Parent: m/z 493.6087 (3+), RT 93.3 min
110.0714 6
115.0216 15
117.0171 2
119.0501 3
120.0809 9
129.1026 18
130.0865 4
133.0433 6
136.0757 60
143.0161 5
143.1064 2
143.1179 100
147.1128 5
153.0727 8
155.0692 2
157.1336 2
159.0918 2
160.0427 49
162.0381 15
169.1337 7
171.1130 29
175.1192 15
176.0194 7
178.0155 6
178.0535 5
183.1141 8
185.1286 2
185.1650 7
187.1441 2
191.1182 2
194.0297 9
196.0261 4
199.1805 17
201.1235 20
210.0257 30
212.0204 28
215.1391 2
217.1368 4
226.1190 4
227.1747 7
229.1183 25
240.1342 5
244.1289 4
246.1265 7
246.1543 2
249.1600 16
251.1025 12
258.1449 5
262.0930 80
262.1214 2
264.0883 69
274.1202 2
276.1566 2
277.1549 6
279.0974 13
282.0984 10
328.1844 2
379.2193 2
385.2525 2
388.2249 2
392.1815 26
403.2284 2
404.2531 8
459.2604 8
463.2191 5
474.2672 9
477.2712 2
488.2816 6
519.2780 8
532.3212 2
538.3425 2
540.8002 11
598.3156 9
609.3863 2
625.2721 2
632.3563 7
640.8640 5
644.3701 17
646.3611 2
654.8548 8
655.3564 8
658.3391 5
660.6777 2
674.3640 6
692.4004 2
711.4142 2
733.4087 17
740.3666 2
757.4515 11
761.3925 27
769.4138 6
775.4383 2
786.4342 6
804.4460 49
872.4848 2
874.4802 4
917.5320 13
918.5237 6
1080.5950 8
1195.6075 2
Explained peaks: 147.1128 -> y1; 276.1566 -> y2; 404.2531 -> y3; 519.2780 -> y4; 632.3563 -> y5; 733.4087 -> y6; 804.4460 -> y7; 917.5320 -> y8; 1080.5950 -> y9; 540.8002 -> y9²⁺; 598.3156 -> y10²⁺; 654.8548 -> y11²⁺; 171.1130 -> b2; 129.1026 -> y1-H2O; 130.0865 -> y1-NH3; 258.1449 -> y2-H2O; 786.4342 -> y7-H2O; 658.3391 -> b12-NH3²⁺; 143.1179 -> a2; 328.1844 -> int VLD; 392.1815 -> int LDY; 463.2191 -> int DYIA; 136.0757 -> immonium Y; 655.3564 -> y11²⁺ isotope
Putative peptide: AVLDYIATLDKEK
Match confidence: very strong
Next best: none
Share of listed intensity explained: 37%
Bonds covered: 11 of 12
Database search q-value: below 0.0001
From protein: Leucine-rich repeat-containing protein 47 (NEMVEDRAFT_v1g203816, A7RY02)
Species: Nematostella vectensis
Measured neutral mass: 1477.804 Da

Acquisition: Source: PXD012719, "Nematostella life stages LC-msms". The sample is from Nematostella vectensis. Cleavage enzyme: trypsin. The spectra come from Q Exactive, and fragmentation was by HCD.